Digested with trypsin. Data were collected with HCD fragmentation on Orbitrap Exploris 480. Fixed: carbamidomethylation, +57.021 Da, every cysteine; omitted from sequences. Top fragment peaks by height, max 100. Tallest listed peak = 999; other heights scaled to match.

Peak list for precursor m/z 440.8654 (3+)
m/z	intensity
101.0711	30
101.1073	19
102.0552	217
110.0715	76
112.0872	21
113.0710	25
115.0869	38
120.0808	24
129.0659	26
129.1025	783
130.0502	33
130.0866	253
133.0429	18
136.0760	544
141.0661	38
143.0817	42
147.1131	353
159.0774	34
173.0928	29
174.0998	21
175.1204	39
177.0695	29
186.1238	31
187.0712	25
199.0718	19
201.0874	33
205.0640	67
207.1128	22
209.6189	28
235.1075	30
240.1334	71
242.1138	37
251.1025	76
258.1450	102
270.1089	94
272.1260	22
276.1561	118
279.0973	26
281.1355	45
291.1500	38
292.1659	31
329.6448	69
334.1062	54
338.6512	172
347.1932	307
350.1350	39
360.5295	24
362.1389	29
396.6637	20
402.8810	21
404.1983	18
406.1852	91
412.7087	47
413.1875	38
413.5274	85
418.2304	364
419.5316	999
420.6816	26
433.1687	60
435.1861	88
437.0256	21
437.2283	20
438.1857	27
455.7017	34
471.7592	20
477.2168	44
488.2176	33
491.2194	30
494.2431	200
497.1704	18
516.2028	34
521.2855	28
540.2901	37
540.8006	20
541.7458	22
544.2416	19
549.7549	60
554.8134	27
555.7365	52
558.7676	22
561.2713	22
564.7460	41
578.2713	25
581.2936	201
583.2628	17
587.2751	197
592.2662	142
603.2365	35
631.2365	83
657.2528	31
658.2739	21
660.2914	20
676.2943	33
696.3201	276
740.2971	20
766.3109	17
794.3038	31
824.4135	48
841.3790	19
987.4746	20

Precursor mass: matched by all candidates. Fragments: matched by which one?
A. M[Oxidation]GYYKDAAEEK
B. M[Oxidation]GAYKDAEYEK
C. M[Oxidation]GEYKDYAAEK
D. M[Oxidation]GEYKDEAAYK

Answer: C (M[Oxidation]GEYKDYAAEK). Series b and y, matched ions: 5 for A, 5 for B, 19 for C and 14 for D.

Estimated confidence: confident
Ions assigned:
ion	m/z
y1	147.1131
y2	276.1561
y3	347.1932
y3^2	174.0998
y4	418.2304
y4^2	209.6189
y5	581.2936
y5^2	291.1500
y6	696.3201
y7	824.4135
y7^2	412.7087
y8	987.4746
y8^2	494.2431
y9^2	558.7676
y10^2	587.2751
b2	205.0640
b3	334.1062
b4	497.1704
b6	740.2971
y1-18	129.1025
y1-17	130.0866
y2-18	258.1450
y7-17^2	404.1983
y9-18^2	549.7549
y10-18^2	578.2713
b2-64	141.0661
b3-64	270.1089
b4-64	433.1687
b5-64	561.2713
b6-64	676.2943
b6-17^2	362.1389
a2	177.0695
prec-64^3	419.5316
prec-17^3	435.1861
internal AA-28	115.0869
internal AA	143.0817
internal GE-28	159.0774
internal AE-28	173.0928
internal GE	187.0712
internal AE	201.0874
internal YA-28	207.1128
internal YA	235.1075
internal DY-28	251.1025
internal AAE	272.1260
internal DY	279.0973
internal YK	292.1659
internal GEY	350.1350
Imm-K	101.1073
Imm-E	102.0552
Imm-Y	136.0760